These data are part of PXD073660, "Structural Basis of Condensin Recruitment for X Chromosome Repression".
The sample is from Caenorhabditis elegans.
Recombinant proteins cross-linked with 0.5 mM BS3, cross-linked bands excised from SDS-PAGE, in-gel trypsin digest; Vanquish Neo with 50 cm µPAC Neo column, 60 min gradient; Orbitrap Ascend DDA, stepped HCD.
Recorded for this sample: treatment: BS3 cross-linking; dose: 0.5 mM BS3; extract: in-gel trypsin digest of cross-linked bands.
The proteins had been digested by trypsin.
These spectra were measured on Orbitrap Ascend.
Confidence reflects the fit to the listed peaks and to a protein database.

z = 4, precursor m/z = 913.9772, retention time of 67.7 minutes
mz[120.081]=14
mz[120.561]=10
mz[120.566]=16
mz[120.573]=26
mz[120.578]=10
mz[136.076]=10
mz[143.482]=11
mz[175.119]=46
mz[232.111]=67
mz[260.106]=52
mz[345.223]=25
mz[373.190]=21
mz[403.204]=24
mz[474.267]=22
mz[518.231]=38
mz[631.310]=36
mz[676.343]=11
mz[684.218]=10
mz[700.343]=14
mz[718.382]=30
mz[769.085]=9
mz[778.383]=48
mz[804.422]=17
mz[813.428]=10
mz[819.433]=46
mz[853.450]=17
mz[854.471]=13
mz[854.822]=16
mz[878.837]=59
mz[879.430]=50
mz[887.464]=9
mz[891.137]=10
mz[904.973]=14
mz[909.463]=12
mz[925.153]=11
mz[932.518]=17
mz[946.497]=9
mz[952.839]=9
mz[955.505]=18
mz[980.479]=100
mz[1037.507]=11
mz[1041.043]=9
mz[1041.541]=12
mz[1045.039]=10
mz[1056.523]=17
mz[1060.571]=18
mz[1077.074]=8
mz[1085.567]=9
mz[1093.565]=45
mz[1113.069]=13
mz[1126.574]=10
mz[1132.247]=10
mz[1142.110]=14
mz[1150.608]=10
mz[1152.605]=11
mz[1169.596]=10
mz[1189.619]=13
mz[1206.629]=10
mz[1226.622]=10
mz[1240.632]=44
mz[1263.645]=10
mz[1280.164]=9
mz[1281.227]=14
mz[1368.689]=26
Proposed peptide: K(+57.02)C(+57.02)LAEILKTDSLSM(+15.99)PSIQYVLEQLTSNQTLR, 10%; or KC(+57.02)LAEILK(+57.02)TDSLSM(+15.99)PSIQYVLEQLTSNQTLR, 10%; or (+57.02)-KC(+57.02)LAEILKTDSLSM(+15.99)PSIQYVLEQLTSNQTLR, 5%
The site of the modification is ambiguous.
Precursor neutral mass: 3651.880 Da
Fragment ions for the leading candidate:
mz[120.081]=14 [none]
mz[120.561]=10 [none]
mz[120.566]=16 [none]
mz[120.573]=26 [none]
mz[120.578]=10 [none]
mz[136.076]=10 [immonium Y]
mz[143.482]=11 [none]
mz[175.119]=46 [y1]
mz[232.111]=67 [none]
mz[260.106]=52 [none]
mz[345.223]=25 [none]
mz[373.190]=21 [none]
mz[403.204]=24 [none]
mz[474.267]=22 [none]
mz[518.231]=38 [none]
mz[631.310]=36 [none]
mz[676.343]=11 [none]
mz[684.218]=10 [none]
mz[700.343]=14 [none]
mz[718.382]=30 [y6]
mz[769.085]=9 [none]
mz[778.383]=48 [none]
mz[804.422]=17 [none]
mz[813.428]=10 [none]
mz[819.433]=46 [y7]
mz[853.450]=17 [none]
mz[854.471]=13 [none]
mz[854.822]=16 [none]
mz[878.837]=59 [none]
mz[879.430]=50 [none]
mz[887.464]=9 [none]
mz[891.137]=10 [none]
mz[904.973]=14 [none]
mz[909.463]=12 [none]
mz[925.153]=11 [none]
mz[932.518]=17 [y8]
mz[946.497]=9 [none]
mz[952.839]=9 [none]
mz[955.505]=18 [none]
mz[980.479]=100 [none]
mz[1037.507]=11 [none]
mz[1041.043]=9 [none]
mz[1041.541]=12 [none]
mz[1045.039]=10 [b18++]
mz[1056.523]=17 [none]
mz[1060.571]=18 [y9]
mz[1077.074]=8 [none]
mz[1085.567]=9 [none]
mz[1093.565]=45 [none]
mz[1113.069]=13 [none]
mz[1126.574]=10 [b19++]
mz[1132.247]=10 [none]
mz[1142.110]=14 [none]
mz[1150.608]=10 [none]
mz[1152.605]=11 [none]
mz[1169.596]=10 [none]
mz[1189.619]=13 [y10]
mz[1206.629]=10 [none]
mz[1226.622]=10 [none]
mz[1240.632]=44 [none]
mz[1263.645]=10 [none]
mz[1280.164]=9 [none]
mz[1281.227]=14 [none]
mz[1368.689]=26 [none]